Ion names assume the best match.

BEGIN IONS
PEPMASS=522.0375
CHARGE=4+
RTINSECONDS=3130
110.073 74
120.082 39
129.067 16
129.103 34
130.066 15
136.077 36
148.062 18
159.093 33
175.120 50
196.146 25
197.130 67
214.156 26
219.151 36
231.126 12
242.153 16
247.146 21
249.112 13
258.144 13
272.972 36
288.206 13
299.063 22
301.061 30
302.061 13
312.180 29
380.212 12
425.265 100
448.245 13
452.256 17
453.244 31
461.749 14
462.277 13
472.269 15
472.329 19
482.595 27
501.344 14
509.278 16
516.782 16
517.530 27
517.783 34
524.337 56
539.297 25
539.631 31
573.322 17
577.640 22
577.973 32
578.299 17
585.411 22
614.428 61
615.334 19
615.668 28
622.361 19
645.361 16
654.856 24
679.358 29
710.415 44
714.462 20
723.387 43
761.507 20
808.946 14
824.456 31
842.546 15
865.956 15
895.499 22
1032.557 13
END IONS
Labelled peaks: 175.12 y1, 312.18 y2, 425.27 y3, 524.34 y4, 710.42 y5, 824.46 y6, 895.50 y7, 1032.56 y8, 516.78 y8^2, 573.32 y9^2, 654.86 y10^2, 723.39 y11^2, 482.60 y11^3, 539.30 y13^3, 865.96 y14^2, 577.64 y14^3, 615.33 y15^3, 242.15 b2, 452.26 b4-H2O, 509.28 b5-H2O, 622.36 b6-H2O, 380.21 b7-H2O^2, 461.75 b8-H2O^2, 679.36 b12-H2O^2, 214.16 a2, 517.53 p-H2O^4, 517.78 p-NH3^4, 110.07 immonium H, 136.08 immonium Y, 159.09 immonium W, 539.63 y13^3 M+1, 577.97 y14^3 M+1, 615.67 y15^3 M+1
Putative IDs:
* QILDGIHYLHANWVLHR (0.99)
Calculated monoisotopic mass: 2084.1068 Da | Mass error: +6.7 ppm | Intensity explained: 58% | Bonds covered: 14 of 16 | Stretches of unproven order: Q1-I2, G5-I6

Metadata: The sample is from Homo sapiens. Fragmentation mode: HCD.